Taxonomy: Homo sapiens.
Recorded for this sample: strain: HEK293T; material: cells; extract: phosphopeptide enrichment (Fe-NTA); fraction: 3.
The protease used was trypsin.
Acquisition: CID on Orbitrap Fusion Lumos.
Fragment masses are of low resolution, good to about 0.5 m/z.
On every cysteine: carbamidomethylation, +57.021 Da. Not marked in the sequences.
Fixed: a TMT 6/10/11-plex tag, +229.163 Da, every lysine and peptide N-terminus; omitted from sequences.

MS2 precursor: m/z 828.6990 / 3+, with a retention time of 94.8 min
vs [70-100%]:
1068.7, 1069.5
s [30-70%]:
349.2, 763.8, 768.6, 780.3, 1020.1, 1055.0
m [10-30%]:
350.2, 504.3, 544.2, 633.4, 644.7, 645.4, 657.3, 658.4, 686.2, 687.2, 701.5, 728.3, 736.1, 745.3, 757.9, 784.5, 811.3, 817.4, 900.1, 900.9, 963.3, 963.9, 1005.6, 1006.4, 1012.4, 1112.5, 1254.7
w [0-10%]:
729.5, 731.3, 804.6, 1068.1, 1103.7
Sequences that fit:
1. NSLLAGGDDDTMS(ph)VIS(ph)GISSR 60%
2. NSLLAGGDDDTMS(ph)VISGISS(ph)R 10%
3. NSLLAGGDDDTMS(ph)VISGIS(ph)SR 10%
4. NSLLAGGDDDT(ph)MSVIS(ph)GISSR 10%
5. anything else 10%
The peaks do not settle the modification site.
Protein match: Cohesin subunit SA-2 (STAG2, Q8N3U4); Species: Homo sapiens
Labelled peaks (best match):
ion	m/z
y3	349.2
y3 isotope	350.2
b3	544.2
b11 2+	644.7
b4	657.3
y6	686.2
b12-H2O 2+ or y7-H3PO4	701.5
b5	728.3
b15 2+	900.1
b17-H3PO4 2+	963.3
b17 2+	1012.4
b18 2+	1068.7